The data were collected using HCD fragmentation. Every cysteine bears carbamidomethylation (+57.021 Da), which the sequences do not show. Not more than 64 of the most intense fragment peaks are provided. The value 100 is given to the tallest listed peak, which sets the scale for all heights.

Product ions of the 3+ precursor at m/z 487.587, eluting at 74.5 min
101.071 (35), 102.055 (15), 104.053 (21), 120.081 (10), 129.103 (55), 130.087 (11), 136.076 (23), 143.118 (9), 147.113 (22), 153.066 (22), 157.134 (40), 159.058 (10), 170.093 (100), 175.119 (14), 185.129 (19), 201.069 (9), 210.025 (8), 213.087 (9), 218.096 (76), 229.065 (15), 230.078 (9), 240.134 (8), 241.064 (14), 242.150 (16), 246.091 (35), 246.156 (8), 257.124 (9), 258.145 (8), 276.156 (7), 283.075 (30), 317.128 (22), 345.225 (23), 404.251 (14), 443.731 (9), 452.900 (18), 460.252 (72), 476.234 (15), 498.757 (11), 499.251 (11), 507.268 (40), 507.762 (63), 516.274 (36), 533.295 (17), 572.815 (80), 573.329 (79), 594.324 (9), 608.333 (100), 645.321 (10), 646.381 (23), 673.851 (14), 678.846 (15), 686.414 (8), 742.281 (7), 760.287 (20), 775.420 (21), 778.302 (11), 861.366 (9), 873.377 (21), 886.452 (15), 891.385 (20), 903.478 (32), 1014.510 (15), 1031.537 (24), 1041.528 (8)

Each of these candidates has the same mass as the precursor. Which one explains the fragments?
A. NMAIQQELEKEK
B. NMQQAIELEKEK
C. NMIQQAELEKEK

Answer: A
b and y ions that find a matching peak: 14 for A, 9 for B and 9 for C.

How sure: secure
Fragment annotation: 608.333 = y10++, 572.815 = y9++, 218.096 = a2, 507.762 = y8-NH3++, 129.103 = y1-H2O, 507.268 = y8-H2O++, 157.134 = internal AI-CO, 516.274 = y8++, 246.091 = b2, 101.071 = imm(Q), 903.478 = y7, 1031.537 = y8, 646.381 = y5, 147.113 = y1, 317.128 = b3, 775.420 = y6, 104.053 = imm(M), 185.129 = internal AI, 533.295 = y4, 242.150 = internal IQ, 102.055 = imm(E), 229.065 = b2-NH3, 1014.510 = y8-NH3, 886.452 = y7-NH3, 673.851 = y11++, 404.251 = y3, 499.251 = internal IQQE, 130.087 = y1-NH3, 443.731 = y7-NH3++, 257.124 = internal QQ, 258.145 = y2-H2O, 276.156 = y2
Likely also present: EM[Oxidation]DRETLIDVAR (3+, m/z 488.58): 175.119 = y1, 246.156 = y2, 345.225 = y3, 460.252 = y4, 778.302 = b6, 891.385 = b7